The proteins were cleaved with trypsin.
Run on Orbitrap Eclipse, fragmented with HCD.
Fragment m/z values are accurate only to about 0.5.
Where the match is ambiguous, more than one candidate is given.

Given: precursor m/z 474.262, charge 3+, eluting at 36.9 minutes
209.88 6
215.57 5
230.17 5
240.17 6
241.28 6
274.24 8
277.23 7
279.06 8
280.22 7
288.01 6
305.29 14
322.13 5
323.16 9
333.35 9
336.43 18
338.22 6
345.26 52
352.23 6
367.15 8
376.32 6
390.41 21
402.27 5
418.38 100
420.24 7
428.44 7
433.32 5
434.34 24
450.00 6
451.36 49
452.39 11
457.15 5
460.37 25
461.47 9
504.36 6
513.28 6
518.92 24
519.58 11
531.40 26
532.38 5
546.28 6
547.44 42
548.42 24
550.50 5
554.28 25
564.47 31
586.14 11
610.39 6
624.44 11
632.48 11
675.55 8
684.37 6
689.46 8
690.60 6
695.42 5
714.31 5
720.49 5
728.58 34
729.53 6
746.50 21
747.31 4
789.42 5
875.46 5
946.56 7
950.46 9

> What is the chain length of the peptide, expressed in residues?
Residues: 11.

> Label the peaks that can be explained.
y(4) (460.37), y(5) +A (531.40), y(6) +T (632.48), y(7) +G (689.46), y(8) +G (746.50), b(1) +[+304.2071]-L (418.38), b(2) +E (547.44), b(3) +Q (675.55), y(7)-H2O^2 (336.43), a(1) (390.41), y(3) or y(7)^2 (345.26), y(4) M+1 (461.47), y(5) M+1 (532.38), y(8) M+1 (747.31)

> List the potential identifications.
[+304.2071]-LEQGGTADGLR
Reliability: near certain
Not ruled out: none in contention

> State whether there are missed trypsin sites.
Missed sites: 0.